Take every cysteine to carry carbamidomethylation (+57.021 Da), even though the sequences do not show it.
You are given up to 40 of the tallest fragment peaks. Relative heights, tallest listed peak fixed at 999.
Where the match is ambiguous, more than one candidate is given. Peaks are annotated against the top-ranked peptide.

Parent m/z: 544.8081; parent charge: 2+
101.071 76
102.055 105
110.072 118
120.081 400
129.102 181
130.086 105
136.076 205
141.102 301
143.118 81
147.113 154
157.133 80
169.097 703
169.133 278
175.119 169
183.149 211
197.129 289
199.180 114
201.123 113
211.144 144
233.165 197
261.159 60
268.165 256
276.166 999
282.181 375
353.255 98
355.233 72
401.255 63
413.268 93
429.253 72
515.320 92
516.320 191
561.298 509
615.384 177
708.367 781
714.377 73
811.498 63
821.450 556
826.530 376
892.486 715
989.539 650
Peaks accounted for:
120.08 → immonium F
141.10 → int. PA-CO
169.10 → int. PA
169.13 → a(2)
175.12 → y(1)
197.13 → b(2)
233.17 → int. LF-CO
261.16 → int. LF
268.17 → b(3)
276.17 → y(2)
282.18 → int. PAL
429.25 → int. PALF
561.30 → y(5)
708.37 → y(6)
821.45 → y(7)
892.49 → y(8)
989.54 → y(9)
Proposed peptides:
1. VPALFGIDTR (almost certain)
Elemental formula: C50H81N13O14
Theoretical neutral mass: 1087.6026 Da
Bonds covered: 7 of 9
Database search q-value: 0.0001
Organism: Danio rerio
Observed mass: 1087.602 Da
Residues the ladder does not order: G6-D8

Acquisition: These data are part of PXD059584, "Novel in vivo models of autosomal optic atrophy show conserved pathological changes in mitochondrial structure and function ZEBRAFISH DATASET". Origin (species): Danio rerio. 25 larval heads lysed in LYSE buffer with beads and sonication; iST kit (PreOmics) digestion; C18 nano-LC (Ultimate 3000 RSLCnano) on Q Exactive, HCD; MaxQuant label-free quantification. Recorded for this sample: material: larval heads. The proteins had been digested by trypsin. Acquisition instrument: Q Exactive. Peaks come from MaxQuant's processed lists, in which most multiply charged fragments are given as 1+.